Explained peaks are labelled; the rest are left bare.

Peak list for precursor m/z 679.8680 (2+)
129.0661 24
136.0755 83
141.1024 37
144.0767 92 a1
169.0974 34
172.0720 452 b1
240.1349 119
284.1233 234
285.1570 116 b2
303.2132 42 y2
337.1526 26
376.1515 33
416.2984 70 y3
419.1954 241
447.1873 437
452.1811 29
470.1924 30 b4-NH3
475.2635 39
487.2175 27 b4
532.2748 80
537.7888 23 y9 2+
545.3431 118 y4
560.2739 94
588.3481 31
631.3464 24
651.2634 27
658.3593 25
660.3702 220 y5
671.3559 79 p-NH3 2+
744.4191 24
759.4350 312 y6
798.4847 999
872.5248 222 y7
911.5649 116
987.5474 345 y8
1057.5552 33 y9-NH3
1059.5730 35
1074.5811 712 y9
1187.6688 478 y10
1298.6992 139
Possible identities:
1) (+43.01)-QLSDLVDEIRK (85%)
Modifications: carbamylation on the N-terminus
Formula: C57H99N17O21
Theoretical neutral mass: 1357.7201 Da
Cleavages seen: 9 of 10
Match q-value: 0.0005
Order not shown by the fragments: R10-K11

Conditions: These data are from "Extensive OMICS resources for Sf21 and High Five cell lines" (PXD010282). Species listed for the study: Spodoptera frugiperda and Trichoplusia ni. Experimental condition: strain: High Five; material: cells; extract: tryptic peptides, high pH reversed-phase prefractionated; method: MaxQuant Andromeda peak list, HCD FTMS. The protease here was trypsin. Charge deconvolution was applied to those fragments whose charge was readable.